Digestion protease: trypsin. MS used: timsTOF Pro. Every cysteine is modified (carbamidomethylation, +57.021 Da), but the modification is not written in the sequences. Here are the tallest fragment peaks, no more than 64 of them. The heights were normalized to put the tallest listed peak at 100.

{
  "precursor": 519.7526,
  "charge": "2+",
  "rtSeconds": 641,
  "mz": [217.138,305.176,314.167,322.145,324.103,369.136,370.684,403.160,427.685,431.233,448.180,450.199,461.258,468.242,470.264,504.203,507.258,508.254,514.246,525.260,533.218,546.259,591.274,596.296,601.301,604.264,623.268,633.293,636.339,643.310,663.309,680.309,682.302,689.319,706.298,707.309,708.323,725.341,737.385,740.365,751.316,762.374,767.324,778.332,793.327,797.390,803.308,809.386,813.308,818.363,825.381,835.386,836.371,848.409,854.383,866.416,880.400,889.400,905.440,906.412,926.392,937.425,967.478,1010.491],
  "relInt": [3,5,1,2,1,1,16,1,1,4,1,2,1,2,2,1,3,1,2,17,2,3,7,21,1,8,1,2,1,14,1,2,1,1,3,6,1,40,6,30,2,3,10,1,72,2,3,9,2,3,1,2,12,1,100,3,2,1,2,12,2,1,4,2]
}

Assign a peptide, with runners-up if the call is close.
ALEEYQASK
Confidence in the match: 98%

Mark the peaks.
305.176 y(3); 314.167 b(3); 596.296 y(5); 708.323 y(6)-NH3; 725.341 y(6); 836.371 y(7)-H2O; 854.383 y(7); 967.478 y(8)
Likely co-fragmented peptide: EGIPPDQQR, 2+, precursor 520.26. Ions: 431.233 y(3); 546.259 y(4); 643.310 y(5); 740.365 y(6)